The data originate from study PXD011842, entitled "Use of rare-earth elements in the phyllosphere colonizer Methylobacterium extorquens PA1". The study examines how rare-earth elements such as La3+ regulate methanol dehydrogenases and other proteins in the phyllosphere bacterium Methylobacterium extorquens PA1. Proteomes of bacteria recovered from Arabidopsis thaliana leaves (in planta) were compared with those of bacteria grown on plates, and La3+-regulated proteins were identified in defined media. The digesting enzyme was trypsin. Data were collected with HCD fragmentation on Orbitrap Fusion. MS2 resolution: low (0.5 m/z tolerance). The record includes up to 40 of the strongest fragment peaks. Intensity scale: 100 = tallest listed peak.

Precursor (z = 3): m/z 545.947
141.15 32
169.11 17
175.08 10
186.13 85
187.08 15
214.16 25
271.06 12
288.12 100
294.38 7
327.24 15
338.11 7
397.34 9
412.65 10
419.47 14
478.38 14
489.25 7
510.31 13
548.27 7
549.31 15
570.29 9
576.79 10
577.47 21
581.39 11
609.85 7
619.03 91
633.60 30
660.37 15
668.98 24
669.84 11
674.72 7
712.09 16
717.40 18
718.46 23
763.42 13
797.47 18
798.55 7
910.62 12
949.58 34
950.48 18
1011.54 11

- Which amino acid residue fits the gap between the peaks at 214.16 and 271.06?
  Delta = 56.90; match: glycine (G) (residue mass 57.02).

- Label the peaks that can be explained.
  [(175.08, "y(1)+"), (186.13, "a(2)+"), (214.16, "b(2)+"), (271.06, "b(3)+"), (288.12, "y(2)+"), (338.11, "y(8)+++"), (570.29, "y(10)++"), (609.85, "y(11)-H2O++"), (619.03, "y(11)++"), (660.37, "y(5)+"), (712.09, "y(13)++"), (797.47, "y(6)+"), (798.55, "y(6)+ 13C"), (910.62, "y(7)+"), (1011.54, "y(8)+")]

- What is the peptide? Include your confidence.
  NVGEPGATLHWADLR
Est. probability: 0.99

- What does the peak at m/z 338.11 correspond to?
  Peak m/z 338.11 -> y(8)+++: the last 8 residues (TLHWADLR), charge 3+.